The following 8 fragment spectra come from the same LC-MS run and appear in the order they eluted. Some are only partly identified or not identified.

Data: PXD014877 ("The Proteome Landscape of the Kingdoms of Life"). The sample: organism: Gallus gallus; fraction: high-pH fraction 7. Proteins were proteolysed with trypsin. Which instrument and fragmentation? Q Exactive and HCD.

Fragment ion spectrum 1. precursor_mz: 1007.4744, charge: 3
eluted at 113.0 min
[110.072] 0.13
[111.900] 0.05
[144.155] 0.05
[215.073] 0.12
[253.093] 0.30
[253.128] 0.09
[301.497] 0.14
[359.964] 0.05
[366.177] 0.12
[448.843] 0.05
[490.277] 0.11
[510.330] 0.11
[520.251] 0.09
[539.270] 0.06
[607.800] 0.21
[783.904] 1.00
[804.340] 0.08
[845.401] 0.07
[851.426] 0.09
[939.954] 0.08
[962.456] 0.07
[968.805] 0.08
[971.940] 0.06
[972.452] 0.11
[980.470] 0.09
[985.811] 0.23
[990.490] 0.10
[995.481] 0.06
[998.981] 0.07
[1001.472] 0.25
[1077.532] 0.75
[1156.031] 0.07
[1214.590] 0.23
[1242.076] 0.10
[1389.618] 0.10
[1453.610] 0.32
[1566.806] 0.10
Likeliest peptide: DHLTAATHWASM[+15.9949]DPGVVHPELNGAAYSR via the M+1 peak (confidence 90%)
Elemental formula: C131H195N39O42S
Explained intensity: 77%
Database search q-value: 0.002
Observed mass: 3019.401 Da (M+1 peak)
Fragment assignments: 110.072 = immonium H, 253.093 = b2, 366.177 = b3, 490.277 = internal PGVVH, 520.251 = b5-H2O, 539.270 = y10++, 607.800 = y11++, 783.904 = y15++, 804.340 = b15++, 851.426 = y8, 962.456 = y9-H2O, 968.805 = y27+++, 971.940 = b18++, 980.470 = y9, 985.811 = parent-CH4SO+++, 1001.472 = parent-NH3+++, 1077.532 = y10, 1214.590 = y11, 1389.618 = b13-CH4SO, 1453.610 = b13, 1566.806 = y15

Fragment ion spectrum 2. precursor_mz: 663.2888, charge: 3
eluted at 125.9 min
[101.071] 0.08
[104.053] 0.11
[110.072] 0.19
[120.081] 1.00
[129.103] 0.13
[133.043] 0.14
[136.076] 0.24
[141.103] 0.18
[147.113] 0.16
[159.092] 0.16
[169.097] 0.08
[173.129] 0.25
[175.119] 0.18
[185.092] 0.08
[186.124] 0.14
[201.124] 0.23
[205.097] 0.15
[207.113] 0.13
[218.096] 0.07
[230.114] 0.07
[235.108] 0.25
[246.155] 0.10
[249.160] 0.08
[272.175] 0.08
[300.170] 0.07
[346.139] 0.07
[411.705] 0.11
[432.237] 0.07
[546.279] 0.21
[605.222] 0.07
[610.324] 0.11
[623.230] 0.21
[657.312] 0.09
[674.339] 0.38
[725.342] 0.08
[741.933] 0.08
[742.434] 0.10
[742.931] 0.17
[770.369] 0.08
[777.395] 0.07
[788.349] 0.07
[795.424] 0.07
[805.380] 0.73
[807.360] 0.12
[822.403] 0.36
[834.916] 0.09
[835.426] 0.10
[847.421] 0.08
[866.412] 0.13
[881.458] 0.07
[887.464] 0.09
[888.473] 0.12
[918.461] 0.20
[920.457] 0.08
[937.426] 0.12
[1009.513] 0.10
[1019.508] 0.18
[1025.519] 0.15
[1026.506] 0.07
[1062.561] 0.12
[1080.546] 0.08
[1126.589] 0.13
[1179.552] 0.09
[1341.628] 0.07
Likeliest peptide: FSESGDPSC[+57.0215]TIMQNWAR via the M+2 peak (confidence 99%)
Elemental formula: C83H124N24O29S2
Explained intensity: 48%
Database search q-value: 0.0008
Observed mass: 1986.845 Da (M+2 peak)
Fragment assignments: 101.071 = immonium Q, 104.053 = immonium M, 120.081 = immonium F, 133.043 = immonium C(cam), 159.092 = immonium W, 175.119 = y1, 185.092 = internal PS, 207.113 = a2, 235.108 = b2, 246.155 = y2, 346.139 = b3-H2O, 432.237 = y3, 546.279 = y4, 605.222 = b6-H2O, 623.230 = b6, 657.312 = y5-NH3, 674.339 = y5, 788.349 = y6-NH3, 805.380 = y6, 918.461 = y7, 1019.508 = y8, 1179.552 = y9

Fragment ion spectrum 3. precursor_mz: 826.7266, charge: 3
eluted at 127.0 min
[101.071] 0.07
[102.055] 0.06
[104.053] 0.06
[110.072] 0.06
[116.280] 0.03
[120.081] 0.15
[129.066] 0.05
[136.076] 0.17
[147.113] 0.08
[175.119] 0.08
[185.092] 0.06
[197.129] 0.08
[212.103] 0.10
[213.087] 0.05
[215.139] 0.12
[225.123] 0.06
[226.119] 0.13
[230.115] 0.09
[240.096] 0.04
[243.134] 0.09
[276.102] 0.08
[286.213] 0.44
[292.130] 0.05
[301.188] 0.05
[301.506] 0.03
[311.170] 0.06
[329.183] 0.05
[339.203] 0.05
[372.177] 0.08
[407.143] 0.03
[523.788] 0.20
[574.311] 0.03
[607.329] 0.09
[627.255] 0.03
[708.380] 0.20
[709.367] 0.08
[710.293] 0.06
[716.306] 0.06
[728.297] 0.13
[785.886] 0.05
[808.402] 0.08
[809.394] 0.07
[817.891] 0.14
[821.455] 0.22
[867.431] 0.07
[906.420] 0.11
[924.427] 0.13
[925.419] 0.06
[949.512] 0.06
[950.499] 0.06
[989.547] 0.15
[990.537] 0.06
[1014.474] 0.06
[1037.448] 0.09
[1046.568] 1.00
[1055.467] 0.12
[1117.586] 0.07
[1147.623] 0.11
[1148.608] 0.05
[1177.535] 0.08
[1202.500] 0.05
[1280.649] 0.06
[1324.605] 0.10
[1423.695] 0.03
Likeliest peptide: EQTMHTPVMM[+15.9949]QTPQLTSTIMR via the M+1 peak (confidence 98%)
Elemental formula: C102H173N29O34S4
Explained intensity: 56%
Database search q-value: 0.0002
Observed mass: 2477.158 Da (M+1 peak)
Fragment assignments: 101.071 = immonium Q, 102.055 = a1, 104.053 = immonium M, 110.072 = immonium H, 175.119 = y1, 197.129 = internal PV, 215.139 = internal LT, 226.119 = internal PQ, 230.115 = a2, 240.096 = b2-H2O, 276.102 = internal M[+15.9949]Q, 339.203 = internal PQL, 407.143 = internal MM[+15.9949]Q, 523.788 = y9++, 574.311 = y10++, 607.329 = y5, 627.255 = b5, 708.380 = y6, 710.293 = b6-H2O, 716.306 = b12++, 728.297 = b6, 821.455 = y7, 906.420 = b8-H2O, 924.427 = b8, 949.512 = y8, 1037.448 = b9-H2O, 1046.568 = y9, 1055.467 = b9, 1147.623 = y10, 1202.500 = b10

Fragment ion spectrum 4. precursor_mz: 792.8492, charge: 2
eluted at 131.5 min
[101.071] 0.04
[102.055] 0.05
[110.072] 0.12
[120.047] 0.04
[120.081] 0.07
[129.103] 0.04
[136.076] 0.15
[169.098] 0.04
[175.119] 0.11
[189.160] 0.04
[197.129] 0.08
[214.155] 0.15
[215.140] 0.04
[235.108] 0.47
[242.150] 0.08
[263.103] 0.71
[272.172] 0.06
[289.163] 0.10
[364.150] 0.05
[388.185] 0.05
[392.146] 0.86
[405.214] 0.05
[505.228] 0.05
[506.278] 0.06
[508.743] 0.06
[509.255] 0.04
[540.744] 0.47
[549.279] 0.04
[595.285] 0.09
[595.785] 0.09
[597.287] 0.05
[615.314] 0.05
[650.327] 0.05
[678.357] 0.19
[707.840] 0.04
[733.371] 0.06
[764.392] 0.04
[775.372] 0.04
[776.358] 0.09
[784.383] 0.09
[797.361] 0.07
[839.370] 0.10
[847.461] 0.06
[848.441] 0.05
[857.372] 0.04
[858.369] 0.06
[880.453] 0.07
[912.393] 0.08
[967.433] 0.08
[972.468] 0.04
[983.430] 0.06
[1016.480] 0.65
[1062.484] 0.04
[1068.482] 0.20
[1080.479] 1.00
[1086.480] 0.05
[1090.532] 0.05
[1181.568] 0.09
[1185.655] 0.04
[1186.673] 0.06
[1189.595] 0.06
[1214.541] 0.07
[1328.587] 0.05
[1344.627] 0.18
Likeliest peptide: DFEIPADM[+15.9949]TGVW[+31.9898]R (confidence 85%)
Elemental formula: C69H101N17O24S
Explained intensity: 60%
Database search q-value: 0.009
Observed mass: 1583.684 Da
Fragment assignments: 102.055 = immonium E, 120.081 = immonium F, 169.098 = internal PA, 175.119 = y1, 235.108 = a2, 263.103 = b2, 364.150 = a3, 392.146 = b3, 505.228 = b4, 508.743 = y9-CH4SO++, 540.744 = y9++, 549.279 = y4, 597.287 = y10++, 650.327 = y5, 797.361 = y6, 912.393 = y7, 983.430 = y8, 1016.480 = y9-CH4SO, 1080.479 = y9

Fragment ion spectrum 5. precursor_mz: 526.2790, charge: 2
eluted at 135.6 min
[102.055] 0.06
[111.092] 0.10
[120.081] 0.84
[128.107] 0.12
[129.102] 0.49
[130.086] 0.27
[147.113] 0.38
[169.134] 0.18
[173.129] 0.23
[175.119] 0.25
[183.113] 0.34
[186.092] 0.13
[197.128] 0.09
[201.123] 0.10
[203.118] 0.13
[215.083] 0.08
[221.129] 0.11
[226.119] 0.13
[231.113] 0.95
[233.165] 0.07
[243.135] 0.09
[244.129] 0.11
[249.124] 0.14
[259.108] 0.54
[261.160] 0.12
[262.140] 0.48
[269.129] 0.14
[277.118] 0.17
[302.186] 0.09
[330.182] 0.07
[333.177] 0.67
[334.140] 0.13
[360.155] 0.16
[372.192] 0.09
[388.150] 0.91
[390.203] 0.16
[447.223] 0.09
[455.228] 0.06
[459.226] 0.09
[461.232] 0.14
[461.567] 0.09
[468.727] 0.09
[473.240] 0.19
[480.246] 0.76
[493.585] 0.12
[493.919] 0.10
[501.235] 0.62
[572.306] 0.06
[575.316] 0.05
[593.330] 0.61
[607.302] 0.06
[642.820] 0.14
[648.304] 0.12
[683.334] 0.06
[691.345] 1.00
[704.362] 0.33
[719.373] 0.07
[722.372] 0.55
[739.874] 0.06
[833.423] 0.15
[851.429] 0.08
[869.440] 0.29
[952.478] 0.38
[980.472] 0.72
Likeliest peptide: VT[-18.0106]FELFADK (confidence 85%)
Elemental formula: C51H74N10O14
Explained intensity: 62%
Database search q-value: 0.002
Observed mass: 1050.543 Da
Fragment assignments: 102.055 = immonium E, 120.081 = immonium F, 129.102 = y1-H2O, 130.086 = y1-NH3, 147.113 = y1, 183.113 = b2, 203.118 = internal T[-18.0106]F-CO, 231.113 = internal T[-18.0106]F, 233.165 = internal LF-CO, 243.135 = internal EL, 244.129 = y2-H2O, 249.124 = internal FE-CO, 259.108 = internal FE-H2O, 261.160 = internal LF, 262.140 = y2, 277.118 = internal FE, 302.186 = a3, 330.182 = b3, 333.177 = y3, 334.140 = internal FAD, 360.155 = internal T[-18.0106]FE, 372.192 = internal FEL-H2O, 390.203 = internal FEL, 447.223 = internal LFAD, 459.226 = b4, 473.240 = internal T[-18.0106]FEL, 480.246 = y4, 572.306 = b5, 575.316 = y5-H2O, 593.330 = y5, 704.362 = y6-H2O, 719.373 = b6, 722.372 = y6, 851.429 = y7-H2O, 869.440 = y7, 952.478 = y8

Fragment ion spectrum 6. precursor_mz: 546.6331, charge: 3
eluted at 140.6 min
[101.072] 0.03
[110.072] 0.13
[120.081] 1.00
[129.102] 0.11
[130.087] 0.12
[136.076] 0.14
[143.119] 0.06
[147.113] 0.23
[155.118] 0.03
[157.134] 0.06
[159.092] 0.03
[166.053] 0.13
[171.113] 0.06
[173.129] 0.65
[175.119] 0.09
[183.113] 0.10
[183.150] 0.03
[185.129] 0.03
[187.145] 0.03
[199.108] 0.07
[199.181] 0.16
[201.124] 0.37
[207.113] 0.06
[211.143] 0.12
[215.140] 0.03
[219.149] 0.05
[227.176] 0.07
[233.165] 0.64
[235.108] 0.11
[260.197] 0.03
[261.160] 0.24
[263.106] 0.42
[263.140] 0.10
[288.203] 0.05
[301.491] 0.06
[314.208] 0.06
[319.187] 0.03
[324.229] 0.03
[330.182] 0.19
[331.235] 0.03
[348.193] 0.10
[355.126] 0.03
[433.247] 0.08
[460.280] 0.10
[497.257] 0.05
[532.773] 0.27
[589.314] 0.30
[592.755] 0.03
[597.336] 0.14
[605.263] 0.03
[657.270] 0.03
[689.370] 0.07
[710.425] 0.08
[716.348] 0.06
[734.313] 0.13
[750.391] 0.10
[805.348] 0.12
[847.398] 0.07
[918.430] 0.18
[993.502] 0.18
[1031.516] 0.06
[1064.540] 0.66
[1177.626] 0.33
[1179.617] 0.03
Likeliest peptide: IFSIIAD[-18.0106]GEIHEAIK (confidence 70%); else IFSIIADGE[-18.0106]IHEAIK (confidence 20%)
Localization is not certain.
Observed mass: 1636.877 Da
Fragment assignments (best match): 110.072 = immonium H, 120.081 = immonium F, 129.102 = y1-H2O, 130.087 = y1-NH3, 147.113 = y1, 157.134 = internal IA-CO, 173.129 = internal SI-CO, 183.113 = internal SI-H2O, 185.129 = internal IA, 199.181 = internal II-CO, 201.124 = internal SI, 207.113 = internal FS-CO, 227.176 = internal II, 233.165 = a2, 235.108 = internal FS, 260.197 = y2, 261.160 = b2, 314.208 = y3-NH3, 330.182 = b3-H2O, 331.235 = y3, 348.193 = b3, 355.126 = internal AD[-18.0106]GE, 460.280 = y4, 497.257 = y9++, 532.773 = y10++, 589.314 = y11++, 597.336 = y5, 689.370 = y13++, 710.425 = y6, 993.502 = y9, 1064.540 = y10, 1177.626 = y11

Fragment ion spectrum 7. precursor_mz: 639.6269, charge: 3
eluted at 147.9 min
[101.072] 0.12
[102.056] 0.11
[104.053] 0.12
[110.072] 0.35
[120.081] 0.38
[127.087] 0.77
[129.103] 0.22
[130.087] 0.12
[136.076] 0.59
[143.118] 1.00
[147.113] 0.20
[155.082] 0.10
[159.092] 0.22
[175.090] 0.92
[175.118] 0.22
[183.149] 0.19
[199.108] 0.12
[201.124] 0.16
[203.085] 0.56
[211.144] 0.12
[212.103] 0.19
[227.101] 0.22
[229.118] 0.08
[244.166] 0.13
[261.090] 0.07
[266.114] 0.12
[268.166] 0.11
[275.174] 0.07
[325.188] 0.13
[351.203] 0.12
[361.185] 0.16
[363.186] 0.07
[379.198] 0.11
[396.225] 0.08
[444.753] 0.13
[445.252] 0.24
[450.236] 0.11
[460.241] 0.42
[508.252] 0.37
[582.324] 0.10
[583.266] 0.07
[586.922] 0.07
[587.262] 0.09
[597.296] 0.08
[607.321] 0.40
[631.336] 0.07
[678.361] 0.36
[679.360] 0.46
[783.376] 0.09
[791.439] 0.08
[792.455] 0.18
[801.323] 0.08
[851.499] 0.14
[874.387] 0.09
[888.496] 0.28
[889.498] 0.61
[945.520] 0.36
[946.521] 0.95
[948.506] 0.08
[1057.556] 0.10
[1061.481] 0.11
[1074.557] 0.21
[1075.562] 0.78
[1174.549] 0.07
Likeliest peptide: LPE[+57.0215]WC[+57.0215]LDYWHPSEK (confidence 50%); else [+57.0215]-LPEWC[+57.0215]LDYWHPSEK (confidence 25%)
Localization is not certain.
Observed mass: 1915.859 Da
Fragment assignments (best match): 102.056 = immonium E, 110.072 = immonium H, 129.103 = y1-H2O, 130.087 = y1-NH3, 136.076 = immonium Y, 147.113 = y1, 159.092 = immonium W, 183.149 = a2, 211.144 = b2, 363.186 = y3, 379.198 = b3-H2O, 460.241 = y4, 597.296 = y5, 783.376 = y6, 1061.481 = y8, 1174.549 = y9

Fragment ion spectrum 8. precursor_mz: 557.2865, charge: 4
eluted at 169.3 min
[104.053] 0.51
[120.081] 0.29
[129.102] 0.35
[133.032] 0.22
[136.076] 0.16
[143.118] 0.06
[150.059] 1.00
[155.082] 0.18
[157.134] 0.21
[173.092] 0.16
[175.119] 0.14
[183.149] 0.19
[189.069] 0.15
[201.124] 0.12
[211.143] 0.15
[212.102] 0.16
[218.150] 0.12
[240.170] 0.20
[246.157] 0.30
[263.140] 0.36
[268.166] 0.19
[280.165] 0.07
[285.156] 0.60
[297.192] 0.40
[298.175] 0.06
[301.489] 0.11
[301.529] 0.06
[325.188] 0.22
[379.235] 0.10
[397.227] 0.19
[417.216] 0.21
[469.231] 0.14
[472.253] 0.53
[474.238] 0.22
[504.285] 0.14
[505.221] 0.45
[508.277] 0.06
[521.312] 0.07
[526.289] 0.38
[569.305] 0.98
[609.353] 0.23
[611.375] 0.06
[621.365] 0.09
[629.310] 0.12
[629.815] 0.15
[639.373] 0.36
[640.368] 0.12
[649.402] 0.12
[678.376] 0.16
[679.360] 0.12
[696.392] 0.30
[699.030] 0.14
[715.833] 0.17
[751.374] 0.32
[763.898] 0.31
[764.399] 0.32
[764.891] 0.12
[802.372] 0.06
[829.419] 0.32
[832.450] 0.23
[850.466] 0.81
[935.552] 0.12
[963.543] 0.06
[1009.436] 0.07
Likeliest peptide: MGLVDQLVDPLGPGVKPPEAR plus a calcium ion in place of two protons (+37.947 Da), site not determined (confidence 40%)
Observed mass: 2225.117 Da
Fragment assignments: 104.053 = immonium M, 175.119 = y1, 189.069 = b2, 212.102 = internal GPG, 246.157 = y2, 268.166 = internal PLG, 285.156 = y5++, 325.188 = internal LGPG, 472.253 = y4, 504.285 = y10++, 521.312 = internal PLGPGV, 569.305 = y5, 609.353 = y12++, 699.030 = y20+++, 829.419 = b16++, 1009.436 = b9